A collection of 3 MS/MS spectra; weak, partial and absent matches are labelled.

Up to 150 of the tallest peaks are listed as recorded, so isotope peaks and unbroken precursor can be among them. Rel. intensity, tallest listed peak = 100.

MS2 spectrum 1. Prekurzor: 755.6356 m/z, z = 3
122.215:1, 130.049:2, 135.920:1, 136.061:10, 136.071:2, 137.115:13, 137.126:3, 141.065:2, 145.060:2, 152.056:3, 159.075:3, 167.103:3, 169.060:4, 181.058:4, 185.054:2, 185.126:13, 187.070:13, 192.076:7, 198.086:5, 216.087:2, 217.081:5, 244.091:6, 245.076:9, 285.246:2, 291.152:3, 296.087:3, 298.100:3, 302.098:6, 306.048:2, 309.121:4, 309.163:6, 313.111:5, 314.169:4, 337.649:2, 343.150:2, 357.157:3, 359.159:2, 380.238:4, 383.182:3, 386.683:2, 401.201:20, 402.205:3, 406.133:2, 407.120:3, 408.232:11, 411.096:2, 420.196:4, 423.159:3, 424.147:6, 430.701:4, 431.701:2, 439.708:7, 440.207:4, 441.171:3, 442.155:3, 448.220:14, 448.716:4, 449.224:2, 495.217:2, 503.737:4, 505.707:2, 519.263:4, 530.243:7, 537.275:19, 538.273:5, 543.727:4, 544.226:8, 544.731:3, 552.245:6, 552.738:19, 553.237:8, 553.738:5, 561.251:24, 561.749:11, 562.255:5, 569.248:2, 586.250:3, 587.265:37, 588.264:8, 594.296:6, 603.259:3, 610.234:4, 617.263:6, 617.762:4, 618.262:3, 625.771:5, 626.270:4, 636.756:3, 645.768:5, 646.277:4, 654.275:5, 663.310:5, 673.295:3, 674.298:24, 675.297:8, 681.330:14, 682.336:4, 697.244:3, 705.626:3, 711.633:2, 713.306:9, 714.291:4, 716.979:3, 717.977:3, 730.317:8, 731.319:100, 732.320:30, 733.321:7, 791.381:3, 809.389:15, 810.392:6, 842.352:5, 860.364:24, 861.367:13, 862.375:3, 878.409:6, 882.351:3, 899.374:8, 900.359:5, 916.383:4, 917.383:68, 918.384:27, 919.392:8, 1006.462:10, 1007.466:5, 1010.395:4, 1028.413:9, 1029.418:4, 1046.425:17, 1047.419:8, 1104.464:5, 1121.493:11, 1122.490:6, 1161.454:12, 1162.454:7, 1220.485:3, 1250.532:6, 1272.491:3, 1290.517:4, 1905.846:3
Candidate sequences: {"K[+8.0142]GDVEGSQS[+79.9663]QDEGEGSGESER[+10.0083]": "near certain"}
Calculated monoisotopic mass: 2263.8833 Da; Backbone bonds with an ion: 17 of 20; Protein: Structural maintenance of chromosomes protein 3 (SMC3, Q9UQE7)
Peak annotations: 185.126 [y1]; 314.169 [y2]; 401.201 [y3]; 530.243 [y4]; 587.265 [y5]; 674.298 [y6]; 337.649 [y6++]; 731.319 [y7]; 860.364 [y8]; 917.383 [y9]; 1046.425 [y10]; 1161.454 [y11]; 309.163 [b3]; 408.232 [b4]; 537.275 [b5]; 594.296 [b6]; 681.330 [b7]; 809.389 [b8]; 610.234 [b11++]; 569.248 [y5-H2O]; 713.306 [y7-H2O]; 714.291 [y7-NH3]; 357.157 [y7-H2O++]; 842.352 [y8-H2O]; 899.374 [y9-H2O]; 900.359 [y9-NH3]; 1028.413 [y10-H2O]; 1272.491 [y12-NH3]; 291.152 [b3-H2O]; 519.263 [b5-H2O]; 663.310 [b7-H2O]; 791.381 [b8-H2O]; 878.409 [b9-H3PO4]; 439.708 [b9-H3PO4++]; 1006.462 [b10-H3PO4]; 503.737 [b10-H3PO4++]; 543.727 [b10-H2O++]; 1121.493 [b11-H3PO4]; 561.251 [b11-H3PO4++]; 1250.532 [b12-H3PO4]; 625.771 [b12-H3PO4++]; 654.275 [b13-H3PO4++]; 380.238 [a4]; 145.060 [int(GS)]; 159.075 [int(EG-CO)]; 169.060 [int(EG-H2O)]; 187.070 [int(EG)]; 217.081 [int(ES)]; 244.091 [int(QD)]; 245.076 [int(DE)]; 302.098 [int(DEG)]; 411.096 [int(S[+79.9663]QD)]; 402.205 [y3 13C]; 440.207 [b9-H3PO4++ 13C]; 538.273 [b5 13C]; 561.749 [b11-H3PO4++ 13C]; 562.255 [b11-H3PO4++ 13C2]; 588.264 [y5 13C]; 626.270 [b12-H3PO4++ 13C]; 675.297 [y6 13C]; 682.336 [b7 13C]; 732.320 [y7 13C]; 733.321 [y7 13C2]; 810.392 [b8 13C]; 861.367 [y8 13C]; 862.375 [y8 13C2]; 918.384 [y9 13C]; 919.392 [y9 13C2]; 1007.466 [b10-H3PO4 13C]; 1029.418 [y10-H2O 13C]; 1047.419 [y10 13C]; 1122.490 [b11-H3PO4 13C]; 1162.454 [y11 13C]

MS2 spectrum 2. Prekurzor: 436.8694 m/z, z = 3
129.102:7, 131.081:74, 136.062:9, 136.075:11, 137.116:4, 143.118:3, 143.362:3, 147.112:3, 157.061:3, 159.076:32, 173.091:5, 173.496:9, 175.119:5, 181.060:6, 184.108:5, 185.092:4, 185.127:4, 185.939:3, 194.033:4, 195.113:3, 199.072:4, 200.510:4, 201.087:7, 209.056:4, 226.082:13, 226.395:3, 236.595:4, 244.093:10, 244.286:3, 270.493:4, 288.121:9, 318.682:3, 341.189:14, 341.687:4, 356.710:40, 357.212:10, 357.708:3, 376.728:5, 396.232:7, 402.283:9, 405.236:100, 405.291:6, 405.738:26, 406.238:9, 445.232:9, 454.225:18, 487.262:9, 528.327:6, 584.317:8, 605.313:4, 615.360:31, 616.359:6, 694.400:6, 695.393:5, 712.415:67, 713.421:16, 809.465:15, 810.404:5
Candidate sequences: {"SAENPPSGS[+79.9663]VRK": "likely", "SAENPPS[+79.9663]GSVRK": "long shot"}
Protein: Mortality factor 4-like protein 2 (MORF4L2, Q15014)
Peak annotations for the leading candidate: 147.112 [y1]; 402.283 [y3]; 810.404 [y7]; 454.225 [y8++]; 159.076 [b2]; 288.121 [b3]; 129.102 [y1-H2O]; 528.327 [y5-H3PO4]; 615.360 [y6-H3PO4]; 712.415 [y7-H3PO4]; 356.710 [y7-H3PO4++]; 809.465 [y8-H3PO4]; 405.236 [y8-H3PO4++]; 131.081 [a2]; 173.091 [int(AE-CO)]; 185.092 [int(PS)]; 195.113 [int(PP)]; 201.087 [int(AE)]; 226.082 [int(EN-H2O)]; 244.093 [int(EN)]; 357.212 [y7-H3PO4++ 13C]; 357.708 [y7-H3PO4++ 13C2]; 405.738 [y8-H3PO4++ 13C]; 406.238 [y8-H3PO4++ 13C2]; 616.359 [y6-H3PO4 13C]; 713.421 [y7-H3PO4 13C]

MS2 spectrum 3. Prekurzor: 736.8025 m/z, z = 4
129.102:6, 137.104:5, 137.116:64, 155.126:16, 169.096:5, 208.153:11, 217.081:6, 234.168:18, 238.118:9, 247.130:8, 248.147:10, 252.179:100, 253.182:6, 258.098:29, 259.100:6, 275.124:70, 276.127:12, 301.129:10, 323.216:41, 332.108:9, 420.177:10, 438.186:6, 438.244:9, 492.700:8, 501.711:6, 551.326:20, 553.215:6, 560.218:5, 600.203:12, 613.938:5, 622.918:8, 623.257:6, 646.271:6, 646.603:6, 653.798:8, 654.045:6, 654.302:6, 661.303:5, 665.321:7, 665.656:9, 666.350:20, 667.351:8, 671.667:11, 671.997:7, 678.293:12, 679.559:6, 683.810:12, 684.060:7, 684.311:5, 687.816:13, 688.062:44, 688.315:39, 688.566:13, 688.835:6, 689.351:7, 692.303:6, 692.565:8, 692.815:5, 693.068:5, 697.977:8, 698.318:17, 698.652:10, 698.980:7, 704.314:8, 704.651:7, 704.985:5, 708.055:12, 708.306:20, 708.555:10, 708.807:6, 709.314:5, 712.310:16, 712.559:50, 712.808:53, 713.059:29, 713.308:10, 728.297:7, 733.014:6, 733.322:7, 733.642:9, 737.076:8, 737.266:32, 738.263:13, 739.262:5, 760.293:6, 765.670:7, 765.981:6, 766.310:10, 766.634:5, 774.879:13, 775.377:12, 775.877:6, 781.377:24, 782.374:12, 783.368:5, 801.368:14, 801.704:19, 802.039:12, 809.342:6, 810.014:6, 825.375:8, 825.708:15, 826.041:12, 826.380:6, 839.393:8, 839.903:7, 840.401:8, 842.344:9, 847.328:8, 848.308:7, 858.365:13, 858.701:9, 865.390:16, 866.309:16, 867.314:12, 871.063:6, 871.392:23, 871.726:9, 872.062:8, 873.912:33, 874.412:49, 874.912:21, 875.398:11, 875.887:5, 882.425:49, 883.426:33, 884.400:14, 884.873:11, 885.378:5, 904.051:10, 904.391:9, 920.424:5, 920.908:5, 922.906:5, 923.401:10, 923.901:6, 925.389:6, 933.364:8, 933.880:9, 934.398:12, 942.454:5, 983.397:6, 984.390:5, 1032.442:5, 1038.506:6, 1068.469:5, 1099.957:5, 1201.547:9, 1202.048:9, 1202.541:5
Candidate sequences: {"HHYDS[+79.9663]DEK[+8.0142]S[+79.9663]ETR[+10.0083]ENGVTDDLDAPK[+8.0142]": "very likely"}
Calculated monoisotopic mass: 2943.1807 Da; Backbone bonds with an ion: 15 of 23; Protein: ATP-dependent RNA helicase DDX50 (DDX50, Q9BQ39)
Peak annotations: 155.126 [y1]; 252.179 [y2]; 323.216 [y3]; 438.244 [y4]; 551.326 [y5]; 666.350 [y6]; 781.377 [y7]; 882.425 [y8]; 1038.506 [y10]; 774.879 [y14++]; 839.393 [y15++]; 922.906 [y16++]; 275.124 [b2]; 438.186 [b3]; 553.215 [b4]; 760.293 [b18+++]; 137.116 [y1-H2O]; 234.168 [y2-H2O]; 865.390 [y8-NH3]; 873.912 [y16-H3PO4++]; 420.177 [b3-H2O]; 866.309 [b7-H3PO4]; 501.711 [b8-H3PO4++]; 933.364 [b15-H3PO4++]; 247.130 [a2]; 712.310 [p-H3PO4++++]; 332.108 [int(TDD)]; 253.182 [y2 13C]; 276.127 [b2 13C]; 667.351 [y6 13C]; 712.559 [p-H3PO4++++ 13C]; 712.808 [p-H3PO4++++ 13C2]; 713.059 [p-H3PO4++++ 13C3]; 775.377 [y14++ 13C]; 775.877 [y14++ 13C2]; 782.374 [y7 13C]; 783.368 [y7 13C2]; 839.903 [y15++ 13C]; 840.401 [y15++ 13C2]; 867.314 [b7-H3PO4 13C]; 874.412 [y16-H3PO4++ 13C]; 874.912 [y16-H3PO4++ 13C2]; 883.426 [y8 13C]; 923.401 [y16++ 13C]; 923.901 [y16++ 13C2]; 933.880 [b15-H3PO4++ 13C]

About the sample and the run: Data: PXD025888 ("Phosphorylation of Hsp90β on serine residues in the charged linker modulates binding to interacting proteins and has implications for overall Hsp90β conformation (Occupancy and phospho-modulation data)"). Species sampled: Homo sapiens. What were the spectra measured on? Orbitrap Fusion.